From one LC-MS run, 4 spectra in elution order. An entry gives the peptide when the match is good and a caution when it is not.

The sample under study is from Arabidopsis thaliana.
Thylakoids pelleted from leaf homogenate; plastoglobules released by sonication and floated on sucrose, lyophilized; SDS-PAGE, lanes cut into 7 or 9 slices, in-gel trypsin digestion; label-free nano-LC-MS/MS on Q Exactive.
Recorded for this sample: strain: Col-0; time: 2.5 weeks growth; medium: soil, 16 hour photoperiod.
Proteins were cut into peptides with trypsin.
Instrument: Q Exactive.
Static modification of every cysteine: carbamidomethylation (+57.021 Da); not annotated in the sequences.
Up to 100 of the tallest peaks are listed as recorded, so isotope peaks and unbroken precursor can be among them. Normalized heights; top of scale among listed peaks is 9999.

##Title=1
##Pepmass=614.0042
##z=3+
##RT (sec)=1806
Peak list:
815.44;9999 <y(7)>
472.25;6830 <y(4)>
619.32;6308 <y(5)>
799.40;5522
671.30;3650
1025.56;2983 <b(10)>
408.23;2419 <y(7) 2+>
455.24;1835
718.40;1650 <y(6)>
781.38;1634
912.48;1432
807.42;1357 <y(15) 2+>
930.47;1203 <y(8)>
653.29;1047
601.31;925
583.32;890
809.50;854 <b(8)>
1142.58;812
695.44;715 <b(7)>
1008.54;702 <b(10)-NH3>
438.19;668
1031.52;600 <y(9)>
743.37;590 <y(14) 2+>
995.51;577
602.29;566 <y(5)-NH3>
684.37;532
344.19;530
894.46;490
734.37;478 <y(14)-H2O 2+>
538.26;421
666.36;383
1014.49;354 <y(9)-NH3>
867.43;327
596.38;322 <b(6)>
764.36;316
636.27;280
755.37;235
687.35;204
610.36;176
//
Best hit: IIKPGSVNTDPVFPNNK (prob. 0.99)

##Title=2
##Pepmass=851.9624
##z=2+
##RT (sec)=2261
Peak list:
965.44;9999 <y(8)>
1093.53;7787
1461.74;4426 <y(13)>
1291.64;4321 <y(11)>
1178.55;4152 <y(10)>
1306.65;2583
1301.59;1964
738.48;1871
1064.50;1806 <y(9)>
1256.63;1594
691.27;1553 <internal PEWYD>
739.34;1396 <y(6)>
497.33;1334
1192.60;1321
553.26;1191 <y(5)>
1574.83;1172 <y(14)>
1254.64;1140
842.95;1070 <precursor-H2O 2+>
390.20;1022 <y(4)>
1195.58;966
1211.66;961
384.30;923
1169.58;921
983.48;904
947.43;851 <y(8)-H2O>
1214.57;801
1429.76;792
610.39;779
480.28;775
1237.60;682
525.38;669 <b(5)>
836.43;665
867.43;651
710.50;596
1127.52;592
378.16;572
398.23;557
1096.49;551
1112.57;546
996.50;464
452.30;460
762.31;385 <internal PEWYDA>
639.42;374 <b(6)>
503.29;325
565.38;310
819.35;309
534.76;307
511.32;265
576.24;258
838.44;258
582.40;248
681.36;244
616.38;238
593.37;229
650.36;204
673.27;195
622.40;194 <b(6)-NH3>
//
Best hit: KIGIINVPEWYDAGK (prob. 0.99)

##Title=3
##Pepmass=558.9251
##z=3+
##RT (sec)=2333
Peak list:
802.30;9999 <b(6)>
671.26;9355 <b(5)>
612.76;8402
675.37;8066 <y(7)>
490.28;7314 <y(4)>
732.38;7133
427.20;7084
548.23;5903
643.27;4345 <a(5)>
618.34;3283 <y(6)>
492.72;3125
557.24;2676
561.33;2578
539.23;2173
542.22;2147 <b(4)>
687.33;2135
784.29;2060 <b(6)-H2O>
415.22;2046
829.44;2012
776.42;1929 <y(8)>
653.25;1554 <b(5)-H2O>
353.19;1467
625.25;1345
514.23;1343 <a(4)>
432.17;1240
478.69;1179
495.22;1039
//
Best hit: EQIFEMPTGGAAIMR + an aluminium ion in place of three protons (+23.958 Da) (site open) (prob. 0.90)

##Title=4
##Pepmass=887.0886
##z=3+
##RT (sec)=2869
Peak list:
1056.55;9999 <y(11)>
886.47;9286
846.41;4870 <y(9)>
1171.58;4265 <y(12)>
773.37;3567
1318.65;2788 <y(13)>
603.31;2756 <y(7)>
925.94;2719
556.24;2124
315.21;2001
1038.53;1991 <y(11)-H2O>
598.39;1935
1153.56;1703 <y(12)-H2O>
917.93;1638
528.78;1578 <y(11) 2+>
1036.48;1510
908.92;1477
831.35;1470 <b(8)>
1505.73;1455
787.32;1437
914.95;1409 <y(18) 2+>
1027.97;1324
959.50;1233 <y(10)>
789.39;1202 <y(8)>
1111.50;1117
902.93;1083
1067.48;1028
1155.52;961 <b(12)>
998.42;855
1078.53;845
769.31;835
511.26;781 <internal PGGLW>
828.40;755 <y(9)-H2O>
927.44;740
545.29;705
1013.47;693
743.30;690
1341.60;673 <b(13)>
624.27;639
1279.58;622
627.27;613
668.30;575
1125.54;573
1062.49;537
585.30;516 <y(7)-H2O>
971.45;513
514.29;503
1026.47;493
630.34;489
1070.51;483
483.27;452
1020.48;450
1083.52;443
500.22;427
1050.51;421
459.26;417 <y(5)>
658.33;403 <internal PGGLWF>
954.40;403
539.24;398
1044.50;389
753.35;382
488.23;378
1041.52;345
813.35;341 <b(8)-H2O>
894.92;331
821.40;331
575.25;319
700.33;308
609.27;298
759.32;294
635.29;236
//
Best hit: LTGTDVGYPGGLWFDPLGWGSGSPAK, carrying an aluminium ion in place of three protons (+23.958 Da) at an undetermined site (prob. 0.40) or something unlisted (prob. 0.60)